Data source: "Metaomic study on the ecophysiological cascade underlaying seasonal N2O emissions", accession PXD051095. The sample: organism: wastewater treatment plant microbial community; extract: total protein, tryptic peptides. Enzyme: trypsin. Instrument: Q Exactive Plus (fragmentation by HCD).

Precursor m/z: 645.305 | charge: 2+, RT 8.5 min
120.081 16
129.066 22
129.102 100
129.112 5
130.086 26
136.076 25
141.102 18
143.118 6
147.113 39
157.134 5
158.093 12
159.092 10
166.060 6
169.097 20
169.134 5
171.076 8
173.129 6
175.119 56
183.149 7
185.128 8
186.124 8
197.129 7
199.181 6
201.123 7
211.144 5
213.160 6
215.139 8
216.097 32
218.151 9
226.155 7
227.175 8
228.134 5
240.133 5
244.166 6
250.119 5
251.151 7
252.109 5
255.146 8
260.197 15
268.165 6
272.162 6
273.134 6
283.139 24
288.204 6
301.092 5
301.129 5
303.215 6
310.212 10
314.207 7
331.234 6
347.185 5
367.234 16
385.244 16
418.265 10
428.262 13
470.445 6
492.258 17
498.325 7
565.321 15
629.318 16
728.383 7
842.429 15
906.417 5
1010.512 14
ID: TNPANYHGM(ox)LR (99%)
Matched intensity: 32%
Bonds covered: 6 of 10
Precursor neutral mass: 1288.595 Da
Peak annotations: 175.119 = y1, 288.204 = y2, 492.258 = y4, 629.318 = y5, 906.417 = y7, 216.097 = b2, 158.093 = y1-NH3, 428.262 = y4-CH4SO, 565.321 = y5-CH4SO, 728.383 = y6-CH4SO, 842.429 = y7-CH4SO, 1010.512 = y9-CH4SO, 283.139 = int(NPA), 129.112 = imm. R, 136.076 = imm. Y